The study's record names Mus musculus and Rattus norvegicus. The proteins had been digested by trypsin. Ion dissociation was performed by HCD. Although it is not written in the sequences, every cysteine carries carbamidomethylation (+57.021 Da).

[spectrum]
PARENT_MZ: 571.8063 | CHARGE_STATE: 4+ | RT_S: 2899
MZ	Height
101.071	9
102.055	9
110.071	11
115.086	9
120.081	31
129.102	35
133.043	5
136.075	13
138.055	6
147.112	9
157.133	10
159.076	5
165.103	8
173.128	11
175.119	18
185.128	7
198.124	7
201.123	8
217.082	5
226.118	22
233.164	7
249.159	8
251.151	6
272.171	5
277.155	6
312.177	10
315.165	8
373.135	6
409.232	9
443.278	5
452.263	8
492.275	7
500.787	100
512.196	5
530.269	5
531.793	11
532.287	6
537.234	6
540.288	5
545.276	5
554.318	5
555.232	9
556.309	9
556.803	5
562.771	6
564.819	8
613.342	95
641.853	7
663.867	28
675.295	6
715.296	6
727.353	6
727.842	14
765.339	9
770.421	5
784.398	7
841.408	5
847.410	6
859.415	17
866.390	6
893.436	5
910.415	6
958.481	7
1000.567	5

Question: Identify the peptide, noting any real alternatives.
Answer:
1) ALKESSEGGVTPQPPPRPPSPR: almost certain

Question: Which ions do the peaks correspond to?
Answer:
175.12	y_1
272.17	y_2
277.16	y_5²⁺
452.26	y_8²⁺
1000.57	y_9
500.79	y_9²⁺
564.82	y_10²⁺
613.34	y_11²⁺
409.23	y_11³⁺
663.87	y_12²⁺
770.42	y_15²⁺
185.13	b_2
859.42	b_9
958.48	b_10
530.27	b_11²⁺
492.28	y_9-NH3²⁺
556.31	y_10-NH3²⁺
727.35	b_7-H2O
841.41	b_9-H2O
157.13	a_2
173.13	int(VT-CO)
198.12	int(PQ-CO)
201.12	int(VT)
217.08	int(ES)
226.12	int(PQ)
315.17	int(GGVT)
101.07	immonium Q
102.06	immonium E
556.80	y_10-NH3²⁺ 13C

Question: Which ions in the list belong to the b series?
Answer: b2, b9, b10 and b11.

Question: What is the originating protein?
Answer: SH3 and multiple ankyrin repeat domains protein 1 (Shank1, D3YZU1, Mus musculus), residues 1367 to 1388.

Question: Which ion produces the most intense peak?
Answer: Ion y_9²⁺ is the peak at m/z 500.787: the last 9 residues (PPPRPPSPR), charge 2+.

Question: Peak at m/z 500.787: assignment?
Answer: m/z 500.787 represents y_9²⁺, namely the last 9 residues (PPPRPPSPR), charge 2+.